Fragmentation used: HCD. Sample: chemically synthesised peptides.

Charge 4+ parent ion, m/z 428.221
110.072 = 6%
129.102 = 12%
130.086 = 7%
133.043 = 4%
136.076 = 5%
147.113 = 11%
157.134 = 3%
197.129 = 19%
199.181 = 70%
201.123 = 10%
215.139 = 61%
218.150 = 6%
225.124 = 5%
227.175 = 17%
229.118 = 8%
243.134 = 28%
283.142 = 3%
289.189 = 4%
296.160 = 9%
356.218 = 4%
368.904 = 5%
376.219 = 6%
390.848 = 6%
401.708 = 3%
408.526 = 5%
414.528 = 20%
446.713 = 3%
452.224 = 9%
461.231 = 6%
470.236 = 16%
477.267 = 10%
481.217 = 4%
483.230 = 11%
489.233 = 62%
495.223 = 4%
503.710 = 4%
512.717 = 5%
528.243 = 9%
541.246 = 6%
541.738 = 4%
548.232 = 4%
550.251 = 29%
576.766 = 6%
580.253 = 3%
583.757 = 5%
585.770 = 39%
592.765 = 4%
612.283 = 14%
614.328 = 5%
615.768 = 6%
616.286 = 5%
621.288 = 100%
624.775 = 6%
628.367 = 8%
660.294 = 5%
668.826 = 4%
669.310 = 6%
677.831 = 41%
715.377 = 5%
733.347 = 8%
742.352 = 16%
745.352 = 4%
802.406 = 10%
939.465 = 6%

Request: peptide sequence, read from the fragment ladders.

Precursor at m/z 428.221 and 4+, hence neutral mass 1708.855 Da.

y ions read from the C-terminal end; the starting point is water plus a proton (19.018):
y1 147.113: +128.095 = K
y2 218.150: +71.037 = A
y3 289.189: +71.039 = A
y4 376.219: +87.030 = S
y5 477.267: +101.048 = T
y6 614.328: +137.061 = H
y7 715.377: +101.049 = T
y8 802.406: +87.029 = S
y9 939.465: +137.059 = H
From the last y ion up to MH+: 770.40 = unidentified residues

b-ion ladder, read starting at the N-terminus, from a single proton (1.007):
b2 227.175: +226.168 = perhaps L/I + L/I
b3 356.218: +129.043 = E

b 356.218 plus y 939.465 differs from the neutral mass plus two protons by 415.19 = unidentified residues

So far the sequence reads <226.168>E<415.19>HSTHTSAAK, with masses in place of the unread parts.

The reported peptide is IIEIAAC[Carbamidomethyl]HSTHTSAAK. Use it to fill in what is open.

226.168: II, 226.168 by calculation
415.19: IAAC[Carbamidomethyl], 415.189 by calculation
Peptide mass: 1708.857 Da (calculated).

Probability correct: 99%
Fragment assignments:
- H immonium, 110.072
- y(1)-18, 129.102
- y(1)-17, 130.086
- C(cam) immonium, 133.043
- y(1), 147.113
- a(2), 199.181
- y(2)-17, 201.123
- IE-28 internal, 215.139
- y(2), 218.150
- IE-18 internal, 225.124
- b(2), 227.175
- IE internal, 243.134
- y(3), 289.189
- b(3), 356.218
- y(4), 376.219
- y(11)^3+, 390.848
- y(8)^2+, 401.708
- y(12)^3+, 414.528
- y(13)^3+, 452.224
- y(9)-18^2+, 461.231
- y(9)^2+, 470.236
- y(5), 477.267
- y(10)-18^2+, 541.246
- y(10)-17^2+, 541.738
- y(10)^2+, 550.251
- y(11)-18^2+, 576.766
- y(11)^2+, 585.770
- y(12)-18^2+, 612.283
- y(6), 614.328
- y(12)^2+, 621.288
- y(13)-18^2+, 668.826
- y(13)^2+, 677.831
- y(7), 715.377
- y(14)-18^2+, 733.347
- y(14)^2+, 742.352
- y(8), 802.406
- y(9), 939.465